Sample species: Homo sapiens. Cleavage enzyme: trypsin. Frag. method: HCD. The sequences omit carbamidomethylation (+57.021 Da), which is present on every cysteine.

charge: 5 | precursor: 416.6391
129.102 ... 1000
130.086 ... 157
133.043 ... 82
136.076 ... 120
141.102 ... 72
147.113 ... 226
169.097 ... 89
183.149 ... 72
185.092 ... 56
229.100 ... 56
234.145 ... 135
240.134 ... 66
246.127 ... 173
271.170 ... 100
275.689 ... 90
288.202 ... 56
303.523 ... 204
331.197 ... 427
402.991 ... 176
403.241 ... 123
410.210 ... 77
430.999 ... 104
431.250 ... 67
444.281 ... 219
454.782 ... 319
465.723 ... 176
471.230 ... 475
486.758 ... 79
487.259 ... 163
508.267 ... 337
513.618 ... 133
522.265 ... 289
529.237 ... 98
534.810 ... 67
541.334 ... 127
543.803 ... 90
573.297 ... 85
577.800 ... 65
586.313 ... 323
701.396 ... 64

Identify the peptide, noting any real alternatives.
QRADSRESLKPAAKPLPSK
Confidence: high, 99%

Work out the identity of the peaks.
129.102 is y1-H2O+, 130.086 is y1-NH3+, 141.102 is internal-PA-CO, 147.113 is y1+, 169.097 is internal-PA, 185.092 is internal-PS, 234.145 is y2+, 240.134 is internal-PAA, 271.170 is y5++, 303.523 is y9+++, 331.197 is y3+, 444.281 is y4+, 454.782 is y9++, 465.723 is b8++, 471.230 is b4+, 513.618 is b14+++, 522.265 is b9++, 541.334 is y5+, 577.800 is b10-NH3++, 586.313 is b10++

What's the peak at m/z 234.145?
The ion at m/z 234.145 is y2+, corresponding to the last 2 residues (SK), charge 1+.